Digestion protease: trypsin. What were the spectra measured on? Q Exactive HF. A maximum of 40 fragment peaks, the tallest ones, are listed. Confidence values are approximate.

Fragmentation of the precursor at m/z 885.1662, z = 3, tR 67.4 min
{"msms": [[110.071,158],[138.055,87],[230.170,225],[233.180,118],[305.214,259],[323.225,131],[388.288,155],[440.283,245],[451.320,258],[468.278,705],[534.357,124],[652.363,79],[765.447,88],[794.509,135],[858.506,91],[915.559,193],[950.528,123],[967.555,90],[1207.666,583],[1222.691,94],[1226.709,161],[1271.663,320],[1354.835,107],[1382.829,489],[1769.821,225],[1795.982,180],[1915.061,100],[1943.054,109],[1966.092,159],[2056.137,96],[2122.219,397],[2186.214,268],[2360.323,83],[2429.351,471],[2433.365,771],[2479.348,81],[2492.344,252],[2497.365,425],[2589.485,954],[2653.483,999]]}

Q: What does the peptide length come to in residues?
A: It contains 16 residues.

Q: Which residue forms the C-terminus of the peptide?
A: K, lysine.

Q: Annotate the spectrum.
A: 451.320 y1 +K[TMTpro] | 858.506 y4 +FLM[Oxidation] | 1271.663 y9 | 2186.214 y15 | 468.278 b1 +[TMTpro]-Y | 652.363 b3 +PS | 765.447 b4 +L | 950.528 b6 +GQ | 1382.829 b7 +K[TMTpro] | 1795.982 b12 | 1943.054 b13 +F | 2056.137 b14 +L | 534.357 y2-CH4SO | 794.509 y4-CH4SO | 1207.666 y9-CH4SO | 2122.219 y15-CH4SO | 440.283 a1 | 1354.835 a7 | 1915.061 a13 | 2653.483 p | 915.559 internal PSLGQK[TMTpro] | 305.214 cleaved tag

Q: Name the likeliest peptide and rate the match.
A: [TMTpro]-YPSLGQK[TMTpro]PGGSDFLM[Oxidation]K[TMTpro]
Probability: 99%

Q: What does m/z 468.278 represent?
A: It is b1 at m/z 468.278: the first residue (Y), charge 1+.